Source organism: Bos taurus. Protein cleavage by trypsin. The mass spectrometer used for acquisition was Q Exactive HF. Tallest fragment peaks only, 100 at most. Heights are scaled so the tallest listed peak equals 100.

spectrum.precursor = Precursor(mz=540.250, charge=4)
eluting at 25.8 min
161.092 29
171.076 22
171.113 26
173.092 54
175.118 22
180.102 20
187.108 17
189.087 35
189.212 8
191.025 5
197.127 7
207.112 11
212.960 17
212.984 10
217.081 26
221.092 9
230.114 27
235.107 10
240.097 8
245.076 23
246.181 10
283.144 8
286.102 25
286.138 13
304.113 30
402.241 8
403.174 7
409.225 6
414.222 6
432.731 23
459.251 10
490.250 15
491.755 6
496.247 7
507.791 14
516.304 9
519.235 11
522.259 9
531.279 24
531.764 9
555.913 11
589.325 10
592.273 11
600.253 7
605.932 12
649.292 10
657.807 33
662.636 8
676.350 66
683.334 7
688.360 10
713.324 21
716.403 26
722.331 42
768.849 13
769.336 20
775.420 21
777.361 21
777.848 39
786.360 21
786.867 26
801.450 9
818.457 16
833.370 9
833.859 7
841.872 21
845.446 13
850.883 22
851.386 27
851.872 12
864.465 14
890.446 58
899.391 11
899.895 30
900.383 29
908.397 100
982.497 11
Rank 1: TAGIDEQENW[Dioxidation]HEGKENIR (prob. 85%)
Modified residues: dioxidation on W10
Chemical formula: C89H136N28O35
Monoisotopic mass: 2156.9723 Da
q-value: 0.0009
Source protein: Cytosol aminopeptidase (LAP3, P00727)
Location: 105-122
Taxon: Bos taurus
Observed mass: 2156.971 Da
Order not shown by the fragments: T1-A2, N9-W10, G13-K14, N16-I17
Assignments: 171.113 (int(GI)); 173.092 (b2); 175.118 (y1); 217.081 (int(DE-CO)); 230.114 (b3); 245.076 (int(DE)); 286.138 (int(GID)); 402.241 (y3); 414.222 (y7-H2O(2+)); 491.755 (y8(2+)); 531.279 (y4); 592.273 (y9-NH3(2+)); 605.932 (y14(3+)); 649.292 (y10-NH3(2+)); 657.807 (y10(2+)); 662.636 (y16(3+)); 713.324 (y11-H2O(2+)); 716.403 (y6); 722.331 (y11(2+)); 777.361 (y12-H2O(2+)); 777.848 (y12-NH3(2+)); 786.360 (y12(2+)); 786.867 (y12(2+) iso1); 841.872 (y13-H2O(2+)); 845.446 (y7); 850.883 (y13(2+)); 851.386 (y13(2+) iso1); 899.391 (y14-H2O(2+)); 908.397 (y14(2+)); 982.497 (y8)